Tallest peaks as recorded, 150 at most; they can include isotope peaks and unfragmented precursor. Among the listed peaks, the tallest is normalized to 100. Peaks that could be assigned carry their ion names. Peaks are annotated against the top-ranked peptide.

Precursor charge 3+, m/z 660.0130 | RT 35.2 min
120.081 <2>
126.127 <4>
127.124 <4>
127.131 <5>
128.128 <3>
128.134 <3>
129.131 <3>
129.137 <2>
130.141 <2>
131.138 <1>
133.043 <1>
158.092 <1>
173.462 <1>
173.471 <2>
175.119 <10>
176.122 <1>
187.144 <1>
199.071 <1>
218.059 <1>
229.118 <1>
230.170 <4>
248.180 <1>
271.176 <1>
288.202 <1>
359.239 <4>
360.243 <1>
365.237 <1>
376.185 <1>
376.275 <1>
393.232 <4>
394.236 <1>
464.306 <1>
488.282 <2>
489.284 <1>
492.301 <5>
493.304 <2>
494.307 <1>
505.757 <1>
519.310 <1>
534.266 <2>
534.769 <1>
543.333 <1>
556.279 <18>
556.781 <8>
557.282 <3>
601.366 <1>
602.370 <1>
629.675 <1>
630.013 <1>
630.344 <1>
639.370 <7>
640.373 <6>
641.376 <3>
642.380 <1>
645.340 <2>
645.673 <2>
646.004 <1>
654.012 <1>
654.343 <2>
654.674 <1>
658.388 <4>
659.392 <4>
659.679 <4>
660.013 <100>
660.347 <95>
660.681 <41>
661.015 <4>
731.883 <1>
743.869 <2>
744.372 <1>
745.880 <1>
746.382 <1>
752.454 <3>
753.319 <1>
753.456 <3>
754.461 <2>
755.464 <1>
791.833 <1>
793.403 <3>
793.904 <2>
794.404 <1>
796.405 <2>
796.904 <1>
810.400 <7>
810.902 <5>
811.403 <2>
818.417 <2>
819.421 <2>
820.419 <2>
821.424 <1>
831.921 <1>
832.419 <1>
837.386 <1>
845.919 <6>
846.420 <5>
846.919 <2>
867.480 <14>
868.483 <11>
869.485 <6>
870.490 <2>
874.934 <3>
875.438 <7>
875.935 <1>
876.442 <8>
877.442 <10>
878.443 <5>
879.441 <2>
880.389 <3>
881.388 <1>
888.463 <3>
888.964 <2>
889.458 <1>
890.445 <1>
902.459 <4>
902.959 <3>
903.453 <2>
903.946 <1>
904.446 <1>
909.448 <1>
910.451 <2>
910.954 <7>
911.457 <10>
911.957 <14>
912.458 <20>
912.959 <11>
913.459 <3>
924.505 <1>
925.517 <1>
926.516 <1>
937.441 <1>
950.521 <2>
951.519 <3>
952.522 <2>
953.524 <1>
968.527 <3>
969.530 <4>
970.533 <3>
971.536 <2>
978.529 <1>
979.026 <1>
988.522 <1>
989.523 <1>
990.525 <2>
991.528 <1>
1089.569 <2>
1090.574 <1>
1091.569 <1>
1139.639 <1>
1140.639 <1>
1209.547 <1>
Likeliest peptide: none found

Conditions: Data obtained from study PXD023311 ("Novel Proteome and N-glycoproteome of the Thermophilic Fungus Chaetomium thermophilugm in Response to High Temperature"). The sample originates from Thermochaetoides thermophila. Conditions of this sample: strain: CGMCC 3.17990; material: mycelium; medium: CCM medium; time: 3 days growth; temperature: 30, 50 and 55 °C mixed in one TMT set; fraction: 18. Proteolysis was carried out with trypsin. The instrument in this experiment was Q Exactive Plus; ions were fragmented by HCD.